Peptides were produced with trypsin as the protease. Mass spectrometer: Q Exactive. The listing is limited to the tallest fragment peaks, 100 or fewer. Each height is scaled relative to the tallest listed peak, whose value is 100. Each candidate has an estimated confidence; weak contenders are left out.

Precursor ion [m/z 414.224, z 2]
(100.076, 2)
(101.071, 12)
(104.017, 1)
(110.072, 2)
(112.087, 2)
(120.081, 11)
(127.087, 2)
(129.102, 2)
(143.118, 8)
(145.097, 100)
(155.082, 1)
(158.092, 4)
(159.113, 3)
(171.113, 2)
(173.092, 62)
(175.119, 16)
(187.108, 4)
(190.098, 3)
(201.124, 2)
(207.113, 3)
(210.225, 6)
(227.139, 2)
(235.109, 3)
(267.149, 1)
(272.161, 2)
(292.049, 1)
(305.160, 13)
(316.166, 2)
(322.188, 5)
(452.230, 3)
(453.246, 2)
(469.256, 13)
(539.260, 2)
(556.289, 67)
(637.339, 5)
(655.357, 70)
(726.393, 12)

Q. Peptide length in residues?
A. Residue count: 7.

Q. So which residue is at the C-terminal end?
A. Arginine, R.

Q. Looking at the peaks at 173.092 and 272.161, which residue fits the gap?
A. They sit 99.069 apart, and that matches valine (V) (residue mass 99.068).

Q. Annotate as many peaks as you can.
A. {"112.087": "Imm-R-NH3", "120.081": "Imm-F", "143.118": "int. AV-CO", "145.097": "a2", "155.082": "b2-H2O", "158.092": "y1-NH3", "159.113": "int. VS-CO", "171.113": "int. AV", "173.092": "b2", "175.119": "y1", "187.108": "int. VS", "207.113": "int. SF-CO", "235.109": "int. SF", "272.161": "b3", "305.160": "y2-NH3", "322.188": "y2", "452.230": "y3-NH3", "469.256": "y3", "539.260": "y4-NH3", "556.289": "y4", "655.357": "y5", "726.393": "y6"}

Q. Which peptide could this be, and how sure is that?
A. TAVSFFR
Confidence: firm, 99%

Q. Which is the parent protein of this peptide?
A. Ribonuclease J1 (rnjA, Q45493), residues 133 to 139.

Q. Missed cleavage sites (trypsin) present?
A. The peptide contains none.

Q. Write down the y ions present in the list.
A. y1, y2, y3, y4, y5 and y6.

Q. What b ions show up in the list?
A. b2 and b3.